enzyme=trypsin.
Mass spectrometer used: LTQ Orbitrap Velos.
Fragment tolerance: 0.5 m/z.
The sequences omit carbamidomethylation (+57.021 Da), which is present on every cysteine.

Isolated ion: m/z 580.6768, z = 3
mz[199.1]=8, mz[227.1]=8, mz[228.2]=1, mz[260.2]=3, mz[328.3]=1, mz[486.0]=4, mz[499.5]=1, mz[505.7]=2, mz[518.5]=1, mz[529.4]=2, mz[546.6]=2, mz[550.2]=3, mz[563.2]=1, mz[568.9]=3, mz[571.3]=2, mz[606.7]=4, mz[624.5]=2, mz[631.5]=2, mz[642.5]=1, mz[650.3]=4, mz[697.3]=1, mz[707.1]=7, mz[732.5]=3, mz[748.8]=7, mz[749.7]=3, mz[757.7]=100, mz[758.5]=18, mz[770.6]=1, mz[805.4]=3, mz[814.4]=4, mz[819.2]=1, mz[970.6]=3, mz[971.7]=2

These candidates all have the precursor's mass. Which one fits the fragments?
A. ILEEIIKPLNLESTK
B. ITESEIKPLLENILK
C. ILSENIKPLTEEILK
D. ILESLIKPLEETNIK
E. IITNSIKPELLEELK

E, sequence IITNSIKPELLEELK. Compare the matched b and y ions: 3 for A, 3 for B, 6 for C, 5 for D and 16 for E.

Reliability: 99%
Ions assigned: y2 260.2, y8 970.6, y8^2+ 486.0, y9^2+ 550.2, y10^2+ 606.7, y11^2+ 650.3, y12^2+ 707.1, y13^2+ 757.7, y14^2+ 814.4, b2 227.1, b7 770.6, b6-H2O 624.5, b10-H2O^2+ 546.6, a2 199.1, y8 isotope 971.7